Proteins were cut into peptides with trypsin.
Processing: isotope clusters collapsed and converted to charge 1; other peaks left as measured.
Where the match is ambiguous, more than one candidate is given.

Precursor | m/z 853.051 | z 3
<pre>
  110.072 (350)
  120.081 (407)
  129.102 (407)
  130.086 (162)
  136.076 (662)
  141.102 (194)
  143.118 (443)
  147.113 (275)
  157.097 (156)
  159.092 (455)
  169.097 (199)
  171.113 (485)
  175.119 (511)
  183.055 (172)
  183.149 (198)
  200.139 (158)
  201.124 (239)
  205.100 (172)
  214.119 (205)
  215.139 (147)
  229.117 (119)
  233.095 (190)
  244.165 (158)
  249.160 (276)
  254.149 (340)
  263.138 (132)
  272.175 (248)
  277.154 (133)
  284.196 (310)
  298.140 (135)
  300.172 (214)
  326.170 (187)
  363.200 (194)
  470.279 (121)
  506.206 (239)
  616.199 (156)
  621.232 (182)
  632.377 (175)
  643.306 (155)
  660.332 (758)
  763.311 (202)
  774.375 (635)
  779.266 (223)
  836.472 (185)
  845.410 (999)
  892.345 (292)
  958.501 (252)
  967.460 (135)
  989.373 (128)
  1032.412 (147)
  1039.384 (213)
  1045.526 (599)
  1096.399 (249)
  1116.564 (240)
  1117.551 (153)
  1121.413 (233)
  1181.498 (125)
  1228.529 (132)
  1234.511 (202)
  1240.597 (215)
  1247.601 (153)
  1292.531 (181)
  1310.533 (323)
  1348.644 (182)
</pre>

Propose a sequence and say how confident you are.
SEHDM[+15.9949]YLM[+15.9949]GITMASLANPAETSR (0.99)

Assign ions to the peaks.
110.072 -> imm. H, 136.076 -> imm. Y, 141.102 -> internal-PA-CO, 143.118 -> internal-GI-CO, 169.097 -> internal-PA, 171.113 -> internal-GI, 175.119 -> y1+, 201.124 -> internal-SL, 205.100 -> internal-TM-CO, 215.139 -> internal-IT, 233.095 -> internal-TM, 249.160 -> internal-YL-CO, 277.154 -> internal-YL, 298.140 -> internal-PAE, 363.200 -> y3+, 616.199 -> b5+, 643.306 -> y6-NH3+, 660.332 -> y6+, 774.375 -> y7+, 779.266 -> b6+, 845.410 -> y8+, 892.345 -> b7+, 958.501 -> y9+, 1032.412 -> b9-CH4SO+, 1039.384 -> b8+, 1045.526 -> y10+, 1096.399 -> b9+, 1116.564 -> y11+, 1247.601 -> y12+, 1292.531 -> b11-H2O+, 1310.533 -> b11+, 1348.644 -> y13+